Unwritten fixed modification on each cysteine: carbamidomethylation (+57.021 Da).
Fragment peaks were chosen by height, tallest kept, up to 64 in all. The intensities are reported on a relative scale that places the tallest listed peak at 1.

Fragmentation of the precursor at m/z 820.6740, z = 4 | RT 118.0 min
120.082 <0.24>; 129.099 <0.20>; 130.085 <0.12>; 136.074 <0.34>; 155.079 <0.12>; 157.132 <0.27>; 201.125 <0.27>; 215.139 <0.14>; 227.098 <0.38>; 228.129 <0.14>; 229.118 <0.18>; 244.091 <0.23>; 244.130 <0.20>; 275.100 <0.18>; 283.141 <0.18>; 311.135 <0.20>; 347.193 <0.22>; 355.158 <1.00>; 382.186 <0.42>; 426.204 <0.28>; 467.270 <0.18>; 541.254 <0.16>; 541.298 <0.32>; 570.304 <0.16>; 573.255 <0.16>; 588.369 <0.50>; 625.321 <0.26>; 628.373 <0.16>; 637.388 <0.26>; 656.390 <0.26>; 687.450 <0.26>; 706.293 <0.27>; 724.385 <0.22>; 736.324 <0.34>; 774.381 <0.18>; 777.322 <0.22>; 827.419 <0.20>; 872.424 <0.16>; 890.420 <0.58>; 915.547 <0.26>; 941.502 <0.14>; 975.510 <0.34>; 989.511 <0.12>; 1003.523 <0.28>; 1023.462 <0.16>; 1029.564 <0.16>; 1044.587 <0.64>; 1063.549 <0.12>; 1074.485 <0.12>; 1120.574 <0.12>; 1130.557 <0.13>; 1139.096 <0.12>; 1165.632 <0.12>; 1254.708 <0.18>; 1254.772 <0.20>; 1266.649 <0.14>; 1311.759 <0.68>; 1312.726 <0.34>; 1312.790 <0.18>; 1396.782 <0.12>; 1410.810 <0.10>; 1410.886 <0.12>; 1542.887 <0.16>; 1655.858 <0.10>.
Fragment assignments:
m/z 347.19: y3 +AEK
m/z 588.37: y5 +LK
m/z 687.45: y6 +V
m/z 915.55: y8 +EV
m/z 1044.59: y9 +E
m/z 1254.71: y11 +PI
m/z 1311.76: y12 +G
m/z 656.39: y12^2
m/z 1410.81: y13 +V
m/z 1139.10: y20^2
m/z 541.30: b6
m/z 890.42: b9 +YDA
m/z 1003.52: b10 +L
m/z 130.09: y1-NH3
m/z 872.42: b9-H2O
m/z 157.13: a2
m/z 975.51: a10
m/z 244.09: int GGE
m/z 355.16: int PEQ
m/z 120.08: imm(F)
m/z 136.07: imm(Y)
Leading candidate: AILGGEYDALPEQAFYMVGPIEEVVLKAEK
ID confidence: 90%
Monoisotopic mass: 3278.6785 Da
Mass error: -3.5 ppm
Cleavages seen: 11 of 29
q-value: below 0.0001
Observed mass: 3278.667 Da
Residues the ladder does not order: A1-E6, Y7-A9, P11-M17, P20-I21, E23-V24, L26-K27, A28-K30

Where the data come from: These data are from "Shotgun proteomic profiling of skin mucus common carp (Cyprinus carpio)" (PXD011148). The specimen is from Cyprinus carpio. Enzyme: trypsin. Acquisition instrument: TripleTOF 5600.